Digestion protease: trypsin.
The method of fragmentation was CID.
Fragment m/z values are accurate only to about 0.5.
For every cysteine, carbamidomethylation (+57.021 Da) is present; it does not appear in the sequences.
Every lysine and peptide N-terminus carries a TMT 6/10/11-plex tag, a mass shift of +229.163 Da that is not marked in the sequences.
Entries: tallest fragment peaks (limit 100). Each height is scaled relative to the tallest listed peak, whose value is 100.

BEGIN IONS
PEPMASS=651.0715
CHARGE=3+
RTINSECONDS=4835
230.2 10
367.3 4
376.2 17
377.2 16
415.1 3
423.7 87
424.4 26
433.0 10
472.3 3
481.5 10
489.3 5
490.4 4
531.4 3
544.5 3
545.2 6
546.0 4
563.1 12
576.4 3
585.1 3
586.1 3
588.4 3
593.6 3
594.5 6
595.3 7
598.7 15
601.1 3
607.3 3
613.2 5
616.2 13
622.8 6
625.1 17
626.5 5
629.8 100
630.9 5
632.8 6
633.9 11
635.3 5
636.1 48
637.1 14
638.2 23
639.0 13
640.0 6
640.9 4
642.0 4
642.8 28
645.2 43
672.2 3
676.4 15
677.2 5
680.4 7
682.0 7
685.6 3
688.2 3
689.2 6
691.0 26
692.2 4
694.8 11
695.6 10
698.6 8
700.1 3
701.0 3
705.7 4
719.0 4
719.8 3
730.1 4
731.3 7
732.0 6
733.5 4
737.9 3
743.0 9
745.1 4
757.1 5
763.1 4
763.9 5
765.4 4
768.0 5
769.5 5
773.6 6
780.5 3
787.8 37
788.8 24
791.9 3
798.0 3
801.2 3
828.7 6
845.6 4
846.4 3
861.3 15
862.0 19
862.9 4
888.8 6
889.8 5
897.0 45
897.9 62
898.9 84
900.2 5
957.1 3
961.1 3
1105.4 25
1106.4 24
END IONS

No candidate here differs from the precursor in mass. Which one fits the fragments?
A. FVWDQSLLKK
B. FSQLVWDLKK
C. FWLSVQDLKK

C - FWLSVQDLKK.

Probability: 99%
Peak assignments: [(423.7, "y3++"), (645.2, "precursor-H2O+++"), (787.8, "y9++"), (638.2, "y7++"), (376.2, "y1"), (676.4, "b3"), (563.1, "b2"), (694.8, "y8++"), (481.5, "y4++"), (677.2, "b3 13C"), (733.5, "y2")]